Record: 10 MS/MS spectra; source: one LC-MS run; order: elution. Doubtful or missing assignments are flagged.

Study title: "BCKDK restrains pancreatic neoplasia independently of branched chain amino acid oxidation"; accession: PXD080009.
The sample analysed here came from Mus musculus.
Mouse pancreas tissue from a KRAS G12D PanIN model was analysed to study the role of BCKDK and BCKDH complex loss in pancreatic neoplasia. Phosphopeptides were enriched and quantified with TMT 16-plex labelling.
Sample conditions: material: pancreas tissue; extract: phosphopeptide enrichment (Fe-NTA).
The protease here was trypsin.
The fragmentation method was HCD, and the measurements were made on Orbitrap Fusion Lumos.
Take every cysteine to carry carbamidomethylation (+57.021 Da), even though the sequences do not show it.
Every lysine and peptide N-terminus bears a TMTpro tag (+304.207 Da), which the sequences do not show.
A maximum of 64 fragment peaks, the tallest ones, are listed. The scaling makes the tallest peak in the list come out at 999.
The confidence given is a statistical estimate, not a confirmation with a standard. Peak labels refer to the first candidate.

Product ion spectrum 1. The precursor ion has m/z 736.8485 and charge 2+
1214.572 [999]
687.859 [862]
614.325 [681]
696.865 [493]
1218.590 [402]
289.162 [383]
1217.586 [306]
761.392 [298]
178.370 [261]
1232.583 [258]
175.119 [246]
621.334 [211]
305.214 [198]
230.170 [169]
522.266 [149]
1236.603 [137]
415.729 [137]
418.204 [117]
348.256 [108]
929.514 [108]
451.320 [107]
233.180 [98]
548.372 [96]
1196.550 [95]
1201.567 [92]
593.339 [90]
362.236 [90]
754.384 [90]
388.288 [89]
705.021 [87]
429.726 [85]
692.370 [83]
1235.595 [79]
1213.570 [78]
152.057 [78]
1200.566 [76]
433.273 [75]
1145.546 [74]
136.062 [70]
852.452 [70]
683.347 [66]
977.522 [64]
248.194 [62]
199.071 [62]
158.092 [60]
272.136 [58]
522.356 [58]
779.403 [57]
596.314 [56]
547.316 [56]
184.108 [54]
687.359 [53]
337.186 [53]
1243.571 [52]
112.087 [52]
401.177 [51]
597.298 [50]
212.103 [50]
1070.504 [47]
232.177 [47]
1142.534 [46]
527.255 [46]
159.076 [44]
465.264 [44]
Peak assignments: 175.119 -> y1 +R; 289.162 -> y3 +GG; 418.204 -> y4 +E; 614.325 -> y6 +PV; 362.236 -> b1 +G; 522.266 -> b2 +C; 621.334 -> b3 +V; 692.370 -> b4 +A; 158.092 -> y1-NH3; 272.136 -> y3-NH3; 401.177 -> y4-NH3; 596.314 -> y6-H2O; 597.298 -> y6-NH3; 683.347 -> y7-H3PO4; 754.384 -> y8-H3PO4; 761.392 -> b5-H3PO4; 593.339 -> a3; 687.859 -> precursor-H3PO4²⁺; 112.087 -> imm. R-NH3; 305.214 -> tag ion
Candidate sequences:
* GCVAS[Phospho]PVEGGR | 0.99
Elemental formula: C51[13C]7H99N16[15N]2O22PS
Calculated monoisotopic mass: 1471.6815 Da
Source protein: Synaptopodin-2 (Synpo2, Q91YE8)
Species: Mus musculus
Measured neutral mass: 1471.682 Da

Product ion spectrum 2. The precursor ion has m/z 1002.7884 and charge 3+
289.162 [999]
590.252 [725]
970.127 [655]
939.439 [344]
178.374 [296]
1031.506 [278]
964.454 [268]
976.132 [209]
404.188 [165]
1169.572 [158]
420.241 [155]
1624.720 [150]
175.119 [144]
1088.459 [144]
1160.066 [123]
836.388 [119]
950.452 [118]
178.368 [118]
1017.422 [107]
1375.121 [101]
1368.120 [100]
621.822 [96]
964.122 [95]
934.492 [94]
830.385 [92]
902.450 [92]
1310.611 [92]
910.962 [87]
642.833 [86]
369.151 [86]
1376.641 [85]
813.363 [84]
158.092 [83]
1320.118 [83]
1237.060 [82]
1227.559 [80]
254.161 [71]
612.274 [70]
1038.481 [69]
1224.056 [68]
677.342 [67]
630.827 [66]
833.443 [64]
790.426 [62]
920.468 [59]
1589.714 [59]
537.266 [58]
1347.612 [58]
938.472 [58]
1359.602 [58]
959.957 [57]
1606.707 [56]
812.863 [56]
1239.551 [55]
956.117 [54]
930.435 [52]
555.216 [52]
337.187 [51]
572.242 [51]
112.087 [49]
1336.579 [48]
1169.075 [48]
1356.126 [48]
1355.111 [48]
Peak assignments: 175.119 -> y1 +R; 289.162 -> y3 +GG; 404.188 -> y4 +D; 590.252 -> y6 +GE; 1017.422 -> y11; 1088.459 -> y12 +A; 1624.720 -> y18; 812.863 -> y18²⁺; 939.439 -> y20²⁺ +PR; 420.241 -> b1 +D; 677.342 -> b4 +GAE; 833.443 -> b5 +R; 959.957 -> b15²⁺; 158.092 -> y1-NH3; 572.242 -> y6-H2O; 1606.707 -> y18-H2O; 930.435 -> y20-H2O²⁺; 1038.481 -> y22-H3PO4²⁺; 1031.506 -> b7-H3PO4; 642.833 -> b9-H3PO4²⁺; 910.962 -> b15-H3PO4²⁺; 1160.066 -> b21-H3PO4²⁺; 1310.611 -> b24-H3PO4²⁺; 970.127 -> precursor-H3PO4³⁺; 254.161 -> PR internal; 337.187 -> PPAA internal; 537.266 -> PPAAAE internal; 112.087 -> imm. R-NH3; 813.363 -> y18²⁺ isotope
Candidate sequences:
* DGAERES[Phospho]PRPPAAAEAPAGSDGEDGGR | 0.90
Elemental formula: C112[13C]7H190N37[15N]2O50P
Calculated monoisotopic mass: 3005.3437 Da
Source protein: La-related protein 1 (Larp1, Q6ZQ58)
Species: Mus musculus
Measured neutral mass: 3005.343 Da

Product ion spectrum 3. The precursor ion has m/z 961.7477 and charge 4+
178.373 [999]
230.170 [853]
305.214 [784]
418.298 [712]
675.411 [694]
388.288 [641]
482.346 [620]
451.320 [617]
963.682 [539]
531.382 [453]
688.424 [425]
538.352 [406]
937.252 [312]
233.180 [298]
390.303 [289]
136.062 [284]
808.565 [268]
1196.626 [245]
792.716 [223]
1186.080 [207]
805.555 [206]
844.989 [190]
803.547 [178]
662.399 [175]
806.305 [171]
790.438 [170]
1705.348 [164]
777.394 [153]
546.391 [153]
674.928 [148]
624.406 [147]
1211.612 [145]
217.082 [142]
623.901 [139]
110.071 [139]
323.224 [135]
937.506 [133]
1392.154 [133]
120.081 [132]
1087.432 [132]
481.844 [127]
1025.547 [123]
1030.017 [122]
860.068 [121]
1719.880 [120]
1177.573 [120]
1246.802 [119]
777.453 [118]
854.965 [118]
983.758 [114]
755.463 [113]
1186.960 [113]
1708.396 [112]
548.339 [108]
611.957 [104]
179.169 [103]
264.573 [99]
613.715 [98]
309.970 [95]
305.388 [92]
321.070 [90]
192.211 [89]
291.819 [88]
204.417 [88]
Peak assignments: 451.320 -> y1 +K; 538.352 -> y2 +S; 675.411 -> y3 +H; 790.438 -> y4 +D; 662.399 -> y6²⁺ +TK; 418.298 -> b1 +L; 531.382 -> b2 +L; 963.682 -> b3 +K; 482.346 -> b3²⁺; 1246.802 -> b6 +PGE; 623.901 -> b6²⁺; 688.424 -> b7²⁺ +E; 844.989 -> b10²⁺ +PSE; 1186.080 -> y15-H3PO4²⁺; 1392.154 -> y19-H3PO4²⁺; 1025.547 -> b13-H3PO4²⁺; 390.303 -> a1; 937.252 -> precursor-H3PO4⁴⁺; 217.082 -> SE internal; 546.391 -> LK internal; 548.339 -> KD internal; 110.071 -> imm. H; 305.214 -> tag ion; 624.406 -> b6²⁺ isotope; 937.506 -> precursor-H3PO4⁴⁺ isotope
Candidate sequences:
* LLKPGEEPSEYT[Phospho]DEEDTKDHSK | 0.80
* LLKPGEEPS[Phospho]EYTDEEDTKDHSK | 0.15
Localization is not certain.
Source protein: Membrane-associated progesterone receptor component 2 (Pgrmc2, Q80UU9)
Species: Mus musculus
Measured neutral mass: 3842.962 Da

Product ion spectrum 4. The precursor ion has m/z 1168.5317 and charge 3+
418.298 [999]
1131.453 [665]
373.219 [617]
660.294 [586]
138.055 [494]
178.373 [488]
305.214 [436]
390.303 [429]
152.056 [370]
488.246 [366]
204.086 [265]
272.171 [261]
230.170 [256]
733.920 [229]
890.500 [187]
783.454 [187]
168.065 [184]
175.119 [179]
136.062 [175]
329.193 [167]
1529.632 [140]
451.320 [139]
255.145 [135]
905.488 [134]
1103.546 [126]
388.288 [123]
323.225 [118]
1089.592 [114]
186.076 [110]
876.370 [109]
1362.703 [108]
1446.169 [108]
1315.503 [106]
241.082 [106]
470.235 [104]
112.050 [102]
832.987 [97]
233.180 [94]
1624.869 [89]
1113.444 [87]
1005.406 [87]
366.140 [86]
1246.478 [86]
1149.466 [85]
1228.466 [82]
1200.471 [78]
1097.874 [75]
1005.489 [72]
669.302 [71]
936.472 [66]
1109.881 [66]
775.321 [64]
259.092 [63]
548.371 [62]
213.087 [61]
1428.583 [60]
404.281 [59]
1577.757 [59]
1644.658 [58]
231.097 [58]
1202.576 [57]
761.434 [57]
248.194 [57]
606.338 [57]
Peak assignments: 175.119 -> y1 +R; 272.171 -> y2 +P; 373.219 -> y3 +T; 488.246 -> y4 +D; 660.294 -> y6 +GD; 775.321 -> y7 +D; 876.370 -> y8 +T; 1005.406 -> y9 +E; 1149.466 -> y11 +GS; 418.298 -> b1 +L; 905.488 -> b6; 733.920 -> b8²⁺ +KE; 783.454 -> b9²⁺ +V; 832.987 -> b10²⁺ +V; 890.500 -> b11²⁺ +D; 255.145 -> y2-NH3; 470.235 -> y4-H2O; 1131.453 -> y11-H2O; 1246.478 -> y12-NH3; 390.303 -> a1; 213.087 -> ET-H2O internal; 231.097 -> ET internal; 305.214 -> tag ion
Candidate sequences:
* LPSSTDKEVVDT[Phospho]LS[Phospho]NGSETDGDDTPR | 0.70
* LPSSTDKEVVDTLS[Phospho]NGS[Phospho]ETDGDDTPR | 0.15
* LPSSTDKEVVDT[Phospho]LSNGS[Phospho]ETDGDDTPR | 0.10
Localization is not certain.
Source protein: Trafficking protein particle complex subunit 12 (Trappc12, Q8K2L8)
Species: Mus musculus
Measured neutral mass: 3502.573 Da

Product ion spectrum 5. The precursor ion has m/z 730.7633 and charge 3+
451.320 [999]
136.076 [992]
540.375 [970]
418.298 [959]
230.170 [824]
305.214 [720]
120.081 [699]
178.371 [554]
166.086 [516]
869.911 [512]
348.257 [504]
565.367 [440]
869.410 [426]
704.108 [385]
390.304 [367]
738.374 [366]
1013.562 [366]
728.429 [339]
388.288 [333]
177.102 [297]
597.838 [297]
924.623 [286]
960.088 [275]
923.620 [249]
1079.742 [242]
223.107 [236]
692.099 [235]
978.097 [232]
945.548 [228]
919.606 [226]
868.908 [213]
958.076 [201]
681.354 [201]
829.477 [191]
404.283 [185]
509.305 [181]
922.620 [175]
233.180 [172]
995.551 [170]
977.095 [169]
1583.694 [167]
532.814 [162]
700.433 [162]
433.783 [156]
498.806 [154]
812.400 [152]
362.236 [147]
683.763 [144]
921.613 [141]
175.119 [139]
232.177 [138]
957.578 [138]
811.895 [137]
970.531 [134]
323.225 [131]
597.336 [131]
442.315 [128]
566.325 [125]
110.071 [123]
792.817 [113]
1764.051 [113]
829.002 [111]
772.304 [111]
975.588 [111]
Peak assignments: 451.320 -> y1 +K; 442.315 -> y2²⁺ +K; 1079.742 -> y4 +PV; 540.375 -> y4²⁺; 418.298 -> b1 +I; 565.367 -> b2 +F; 728.429 -> b3 +Y; 829.477 -> b4 +T; 1013.562 -> b6-H3PO4; 390.304 -> a1; 700.433 -> a3; 120.081 -> imm. F; 136.076 -> imm. Y; 305.214 -> tag ion
Candidate sequences:
* IFYTTT[Phospho]PVKK | 0.65
* IFYTT[Phospho]TPVKK | 0.30
Localization is not certain.
Source protein: Endoribonuclease LACTB2 (Lactb2, Q99KR3)
Species: Mus musculus
Measured neutral mass: 2189.268 Da

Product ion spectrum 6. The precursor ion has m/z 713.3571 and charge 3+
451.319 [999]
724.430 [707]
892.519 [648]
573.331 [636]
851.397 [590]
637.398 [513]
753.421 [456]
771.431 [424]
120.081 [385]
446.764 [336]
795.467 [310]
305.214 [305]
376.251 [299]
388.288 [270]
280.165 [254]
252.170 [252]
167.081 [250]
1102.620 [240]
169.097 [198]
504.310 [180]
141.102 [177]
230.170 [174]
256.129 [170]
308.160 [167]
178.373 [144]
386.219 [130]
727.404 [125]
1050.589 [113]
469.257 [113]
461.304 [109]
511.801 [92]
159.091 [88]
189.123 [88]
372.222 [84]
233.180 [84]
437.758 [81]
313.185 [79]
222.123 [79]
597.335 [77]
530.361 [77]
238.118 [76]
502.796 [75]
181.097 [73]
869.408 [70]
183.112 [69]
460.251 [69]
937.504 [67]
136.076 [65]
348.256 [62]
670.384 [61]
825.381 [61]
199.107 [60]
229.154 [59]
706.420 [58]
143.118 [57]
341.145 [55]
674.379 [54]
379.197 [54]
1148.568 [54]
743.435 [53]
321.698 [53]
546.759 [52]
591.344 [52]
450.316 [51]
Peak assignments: 451.319 -> y1 +K; 637.398 -> y2 +W; 724.430 -> y3 +S; 795.467 -> y4 +A; 892.519 -> y5 +P; 446.764 -> y5²⁺; 376.251 -> b1 +A; 504.310 -> b2 +Q; 869.408 -> b5 +S[Phospho]PT; 706.420 -> y3-H2O; 437.758 -> y5-H2O²⁺; 573.331 -> b3-H3PO4; 670.384 -> b4-H3PO4; 771.431 -> b5-H3PO4; 851.397 -> b5-H2O; 1148.568 -> b8-H3PO4; 348.256 -> a1; 141.102 -> PA-CO internal; 169.097 -> PA internal; 181.097 -> PT-H2O internal; 199.107 -> PT internal; 238.118 -> PAS-H2O internal; 256.129 -> PAS internal; 159.091 -> imm. W; 305.214 -> tag ion
Candidate sequences:
* AQS[Phospho]PTPS[Phospho]LPASWK | 0.90
* AQSPT[Phospho]PS[Phospho]LPASWK | 0.05
Localization is not certain.
Elemental formula: C78[13C]14H148N18[15N]4O31P2
Calculated monoisotopic mass: 2137.0507 Da
Source protein: Synaptopodin-2 (Synpo2, Q91YE8)
Species: Mus musculus
Measured neutral mass: 2137.049 Da

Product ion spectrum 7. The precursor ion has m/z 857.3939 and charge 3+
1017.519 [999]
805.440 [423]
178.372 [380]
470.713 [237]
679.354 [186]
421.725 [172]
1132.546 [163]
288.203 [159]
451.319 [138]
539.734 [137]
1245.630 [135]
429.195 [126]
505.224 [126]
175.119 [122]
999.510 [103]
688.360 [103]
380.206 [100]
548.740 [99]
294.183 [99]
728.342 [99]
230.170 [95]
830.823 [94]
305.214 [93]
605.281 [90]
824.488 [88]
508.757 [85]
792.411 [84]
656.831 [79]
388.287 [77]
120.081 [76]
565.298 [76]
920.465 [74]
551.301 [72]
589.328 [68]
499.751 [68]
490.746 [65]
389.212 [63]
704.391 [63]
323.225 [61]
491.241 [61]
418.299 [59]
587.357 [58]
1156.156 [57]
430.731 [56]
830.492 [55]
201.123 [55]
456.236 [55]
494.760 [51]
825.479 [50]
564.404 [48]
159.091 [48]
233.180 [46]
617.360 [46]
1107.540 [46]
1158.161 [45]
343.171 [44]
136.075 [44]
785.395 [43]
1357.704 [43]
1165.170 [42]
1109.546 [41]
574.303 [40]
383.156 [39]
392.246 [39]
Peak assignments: 175.119 -> y1 +R; 288.203 -> y2 +L; 617.360 -> y5 +LSE; 704.391 -> y6 +S; 805.440 -> y7 +T; 920.465 -> y8 +D; 1017.519 -> y9 +P; 1132.546 -> y10 +D; 1245.630 -> y11 +I; 343.171 -> b3²⁺ +RGS[Phospho]; 429.195 -> b5²⁺ +GD; 999.510 -> y9-H2O; 587.357 -> b3-H3PO4; 294.183 -> b3-H3PO4²⁺; 380.206 -> b5-H3PO4²⁺; 470.713 -> b6-H3PO4²⁺; 728.342 -> b11-H3PO4²⁺; 201.123 -> SL internal; 305.214 -> tag ion
Candidate sequences:
* RGS[Phospho]GDT[Phospho]SSLIDPDTSLSELR | 0.55
* RGS[Phospho]GDTS[Phospho]SLIDPDTSLSELR | 0.20
* RGS[Phospho]GDTSS[Phospho]LIDPDTSLSELR | 0.20
Localization is not certain.
Source protein: Leucine-rich repeat flightless-interacting protein 2 (Lrrfip2, Q91WK0)
Species: Mus musculus
Measured neutral mass: 2569.160 Da

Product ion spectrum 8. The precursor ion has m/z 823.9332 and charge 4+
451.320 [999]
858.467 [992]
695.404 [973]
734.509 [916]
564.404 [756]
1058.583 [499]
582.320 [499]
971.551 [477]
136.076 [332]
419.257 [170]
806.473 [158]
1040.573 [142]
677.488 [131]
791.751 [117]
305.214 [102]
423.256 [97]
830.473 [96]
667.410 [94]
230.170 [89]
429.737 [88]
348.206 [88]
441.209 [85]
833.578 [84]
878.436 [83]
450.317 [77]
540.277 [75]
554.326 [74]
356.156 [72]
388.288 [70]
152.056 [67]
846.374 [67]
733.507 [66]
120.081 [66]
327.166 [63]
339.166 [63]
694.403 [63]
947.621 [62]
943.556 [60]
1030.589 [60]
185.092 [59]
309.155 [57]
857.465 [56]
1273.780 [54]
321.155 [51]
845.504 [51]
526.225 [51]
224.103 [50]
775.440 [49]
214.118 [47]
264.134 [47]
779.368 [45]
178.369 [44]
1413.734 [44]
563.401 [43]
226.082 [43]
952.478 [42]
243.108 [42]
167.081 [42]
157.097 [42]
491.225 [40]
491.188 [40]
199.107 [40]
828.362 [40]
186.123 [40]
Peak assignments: 451.320 -> y1 +K; 564.404 -> y2 +L; 677.488 -> y3 +L; 734.509 -> y4 +G; 833.578 -> y5 +V; 947.621 -> y6 +N; 1273.780 -> y9 +PTQ; 806.473 -> y13²⁺; 419.257 -> b1 +N; 582.320 -> b2 +Y; 695.404 -> b3 +L; 858.467 -> b4 +Y; 971.551 -> b5 +L; 1058.583 -> b6 +S; 1413.734 -> b10; 1040.573 -> b6-H2O; 554.326 -> a2; 667.410 -> a3; 830.473 -> a4; 943.556 -> a5; 1030.589 -> a6; 157.097 -> VG internal; 167.081 -> SP-H2O internal; 185.092 -> SP internal; 186.123 -> NV-CO internal; 199.107 -> PT internal; 214.118 -> NV internal; 243.108 -> QN internal; 309.155 -> PTQ-H2O internal; 327.166 -> PTQ internal; 339.166 -> PPGS internal; 356.156 -> PSGN internal; 441.209 -> PTQN internal; 540.277 -> PTQNV internal; 136.076 -> imm. Y; 305.214 -> tag ion
Candidate sequences:
* NYLYLSPSGNTS[Phospho]PPGSPTQNVGLLK | 0.85
* NYLYLSPSGNT[Phospho]SPPGSPTQNVGLLK | 0.05
Localization is not certain.
Elemental formula: C132[13C]14H233N32[15N]4O47P
Calculated monoisotopic mass: 3291.7038 Da
Source protein: Tumor protein D52 (Tpd52, Q62393)
Species: Mus musculus
Measured neutral mass: 3291.704 Da

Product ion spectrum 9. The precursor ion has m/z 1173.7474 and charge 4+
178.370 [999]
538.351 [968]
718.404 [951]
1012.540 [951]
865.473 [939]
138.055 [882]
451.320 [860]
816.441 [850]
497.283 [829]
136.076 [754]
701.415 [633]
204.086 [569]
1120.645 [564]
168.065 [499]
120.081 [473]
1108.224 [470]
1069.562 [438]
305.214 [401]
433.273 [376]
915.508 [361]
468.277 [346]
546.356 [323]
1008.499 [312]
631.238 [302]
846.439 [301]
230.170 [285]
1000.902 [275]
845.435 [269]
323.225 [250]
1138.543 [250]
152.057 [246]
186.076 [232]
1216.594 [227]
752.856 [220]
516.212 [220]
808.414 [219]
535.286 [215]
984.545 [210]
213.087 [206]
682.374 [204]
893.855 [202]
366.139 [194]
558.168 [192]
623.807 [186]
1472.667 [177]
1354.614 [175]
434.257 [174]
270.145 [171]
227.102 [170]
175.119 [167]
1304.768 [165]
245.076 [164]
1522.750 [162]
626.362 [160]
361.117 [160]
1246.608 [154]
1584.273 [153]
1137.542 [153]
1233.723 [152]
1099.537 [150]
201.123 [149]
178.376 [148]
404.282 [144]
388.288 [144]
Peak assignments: 451.320 -> y1 +K; 538.351 -> y2 +S; 701.415 -> y3 +Y; 816.441 -> y4 +D; 915.508 -> y5 +V; 433.273 -> b1 +Q; 546.356 -> b2 +L; 718.404 -> b4 +GD; 865.473 -> b5 +F; 1012.540 -> b6 +F; 1069.562 -> b7 +G; 1216.594 -> b8 +M[Oxidation]; 1472.667 -> y10-H3PO4; 984.545 -> a6; 245.076 -> DE internal; 270.145 -> PAT internal; 361.117 -> AEC internal; 516.212 -> PATMD internal; 631.238 -> PATMDD internal; 120.081 -> imm. F; 136.076 -> imm. Y; 305.214 -> tag ion
Candidate sequences:
* QLGDFFGM[Oxidation]SNSYAECYPATMDDMAVDS[Phospho]DEEVDYSK | 0.75
Measured neutral mass: 4690.960 Da
Likely co-fragmented peptide: VYDYYETDEFTVEEYSAPFSDGSEQGNA, charge 3, m/z 1172.84; its peaks: 682.374 -> b3; 845.435 -> b4; 1008.499 -> b5; 1137.542 -> b6

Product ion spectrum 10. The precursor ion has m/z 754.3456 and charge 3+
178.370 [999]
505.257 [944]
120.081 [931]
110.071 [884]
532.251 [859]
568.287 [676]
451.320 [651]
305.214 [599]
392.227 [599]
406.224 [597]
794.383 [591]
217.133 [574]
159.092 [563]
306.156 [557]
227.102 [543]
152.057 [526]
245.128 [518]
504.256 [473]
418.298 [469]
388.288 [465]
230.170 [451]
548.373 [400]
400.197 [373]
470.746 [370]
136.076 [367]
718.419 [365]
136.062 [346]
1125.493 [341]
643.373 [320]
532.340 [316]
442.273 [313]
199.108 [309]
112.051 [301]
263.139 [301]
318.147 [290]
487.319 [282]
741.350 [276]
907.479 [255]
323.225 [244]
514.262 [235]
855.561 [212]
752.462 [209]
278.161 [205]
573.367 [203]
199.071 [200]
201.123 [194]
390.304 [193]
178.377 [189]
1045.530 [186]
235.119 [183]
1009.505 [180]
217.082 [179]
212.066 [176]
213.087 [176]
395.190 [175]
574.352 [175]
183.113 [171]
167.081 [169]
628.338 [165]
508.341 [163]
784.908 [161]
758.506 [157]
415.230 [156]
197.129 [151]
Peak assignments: 263.139 -> y2 +PF; 400.197 -> y3 +H; 568.287 -> y5 +PA; 794.383 -> y7 +PE; 418.298 -> b1 +L; 245.128 -> y2-H2O; 487.319 -> b2-H3PO4; 574.352 -> b3-H3PO4; 741.350 -> b4-H3PO4; 390.304 -> a1; 306.156 -> PAH internal; 395.190 -> PEPA internal; 532.251 -> PEPAH internal; 110.071 -> imm. H; 120.081 -> imm. F; 159.092 -> imm. W; 305.214 -> tag ion
Candidate sequences:
* LS[Phospho]SS[Phospho]WESLLPEPAHPF | 0.50
* LSS[Phospho]S[Phospho]WESLLPEPAHPF | 0.30
* LS[Phospho]SSWES[Phospho]LLPEPAHPF | 0.05
* LSS[Phospho]SWES[Phospho]LLPEPAHPF | 0.05
Localization is not certain.
Source protein: Spectrin beta chain, erythrocytic (Sptb, P15508)
Species: Mus musculus
Measured neutral mass: 2260.015 Da